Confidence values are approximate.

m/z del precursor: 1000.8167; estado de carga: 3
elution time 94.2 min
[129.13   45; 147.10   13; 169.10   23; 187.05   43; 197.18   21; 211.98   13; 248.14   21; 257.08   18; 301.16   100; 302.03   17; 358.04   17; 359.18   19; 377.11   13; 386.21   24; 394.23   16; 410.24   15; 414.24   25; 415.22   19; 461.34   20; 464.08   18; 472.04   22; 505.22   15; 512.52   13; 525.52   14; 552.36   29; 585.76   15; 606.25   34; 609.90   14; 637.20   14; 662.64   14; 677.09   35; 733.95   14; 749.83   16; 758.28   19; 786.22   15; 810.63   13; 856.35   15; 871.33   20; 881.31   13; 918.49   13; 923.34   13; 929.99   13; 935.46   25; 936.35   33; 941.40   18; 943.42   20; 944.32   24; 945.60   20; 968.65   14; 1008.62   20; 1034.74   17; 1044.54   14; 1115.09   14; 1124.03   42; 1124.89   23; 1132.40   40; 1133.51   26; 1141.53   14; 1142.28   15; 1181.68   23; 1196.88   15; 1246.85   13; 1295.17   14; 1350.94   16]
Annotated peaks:
  147.10 y1+ +K
  248.14 y2+ +T
  505.22 y4+ +EQ
  606.25 y5+ +T
  943.42 y8+ +S(ph)VA
  585.76 y10++ +KV
  1132.40 y20++
  1181.68 y21++ +V
  1350.94 y24++ +IKP
  187.05 b2+ +DA
  301.16 b3+ +N
  414.24 b4+ +I
  129.13 y1-H2O+
  359.18 y3-NH3+
  169.10 b2-H2O+
  386.21 a4+
Candidate sequences:
* DANIKPVVNAAVNDNQS(ph)KVS(ph)VATEQTK, probability 0.95
* DANIKPVVNAAVNDNQS(ph)KVSVAT(ph)EQTK, probability 0.05
Positional isomers that this scan does not fully resolve.
Mods: phosphorylation on S17 and phosphorylation on S20 | Chemical formula: C119H204N36O50P2 | Monoisotopic mass: 2999.4002 Da | Error: +9.3 ppm | Matched intensity: 36%

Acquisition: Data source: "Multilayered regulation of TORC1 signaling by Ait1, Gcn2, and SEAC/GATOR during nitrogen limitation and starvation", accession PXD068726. The analysed material came from Saccharomyces cerevisiae. Proteins were subjected to digestion with trypsin. Mass spectrometer used: Orbitrap Fusion Lumos. The fragment scans are low resolution (about ±0.5 m/z).